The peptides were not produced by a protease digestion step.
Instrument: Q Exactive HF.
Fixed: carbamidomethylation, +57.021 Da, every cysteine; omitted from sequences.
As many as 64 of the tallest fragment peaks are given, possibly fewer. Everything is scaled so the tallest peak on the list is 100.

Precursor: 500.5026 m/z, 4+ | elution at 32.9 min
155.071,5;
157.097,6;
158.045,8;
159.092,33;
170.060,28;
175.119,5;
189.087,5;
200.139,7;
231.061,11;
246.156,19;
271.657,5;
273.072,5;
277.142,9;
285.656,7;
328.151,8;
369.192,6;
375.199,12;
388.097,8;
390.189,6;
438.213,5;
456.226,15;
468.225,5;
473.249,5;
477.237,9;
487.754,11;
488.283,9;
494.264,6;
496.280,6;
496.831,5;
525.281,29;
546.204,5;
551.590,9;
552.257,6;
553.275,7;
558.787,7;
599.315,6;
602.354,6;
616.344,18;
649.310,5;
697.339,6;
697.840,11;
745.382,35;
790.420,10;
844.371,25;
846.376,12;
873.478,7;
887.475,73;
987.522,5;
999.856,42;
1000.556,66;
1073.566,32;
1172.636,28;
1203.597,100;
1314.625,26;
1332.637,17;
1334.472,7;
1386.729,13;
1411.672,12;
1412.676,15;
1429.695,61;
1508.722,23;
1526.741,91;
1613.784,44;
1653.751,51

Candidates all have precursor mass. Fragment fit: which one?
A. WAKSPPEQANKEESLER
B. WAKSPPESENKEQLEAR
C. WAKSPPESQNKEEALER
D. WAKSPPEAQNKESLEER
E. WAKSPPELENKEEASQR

Answer: B

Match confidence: firm
What each peak is:
y10: 1203.597
y13: 1526.741
y12: 1429.695
y14: 1613.784
y6: 745.382
imm W: 159.092
y11-18: 1314.625
y13-18: 1508.722
y2: 246.156
y5: 616.344
y11: 1332.637
b4-17: 456.226
y12-17: 1412.676
y3: 375.199
y12-18: 1411.672
y4: 488.283
b5-17(2+): 277.142
y12(3+): 477.237
y7: 873.478
b5(2+): 285.656
int(AK): 200.139
b5-17: 553.275
y9(2+): 558.787
b7-17(2+): 390.189
b3-17: 369.192
y8(2+): 494.264
y5-17: 599.315
y1: 175.119
b4: 473.249
y8: 987.522